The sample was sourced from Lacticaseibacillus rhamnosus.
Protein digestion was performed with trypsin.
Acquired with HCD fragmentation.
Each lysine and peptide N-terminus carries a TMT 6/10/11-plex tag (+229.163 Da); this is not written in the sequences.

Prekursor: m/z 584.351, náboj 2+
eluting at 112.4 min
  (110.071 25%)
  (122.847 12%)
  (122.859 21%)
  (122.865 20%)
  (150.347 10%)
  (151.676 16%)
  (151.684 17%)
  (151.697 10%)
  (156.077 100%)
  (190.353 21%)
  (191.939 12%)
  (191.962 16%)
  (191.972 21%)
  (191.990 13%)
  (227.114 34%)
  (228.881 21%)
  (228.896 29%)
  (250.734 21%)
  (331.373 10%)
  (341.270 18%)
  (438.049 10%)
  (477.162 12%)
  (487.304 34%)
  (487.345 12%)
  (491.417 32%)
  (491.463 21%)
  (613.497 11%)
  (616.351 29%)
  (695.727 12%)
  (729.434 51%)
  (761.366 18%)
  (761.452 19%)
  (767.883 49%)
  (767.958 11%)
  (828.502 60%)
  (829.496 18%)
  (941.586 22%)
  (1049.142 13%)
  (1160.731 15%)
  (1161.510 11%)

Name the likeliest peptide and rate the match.
SVAELVLAH
Certainty: very strong, 99%

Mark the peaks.
110.071 [immonium H], 156.077 [y_1], 227.114 [y_2], 487.304 [b_3], 616.351 [b_4], 729.434 [b_5], 828.502 [b_6], 941.586 [b_7]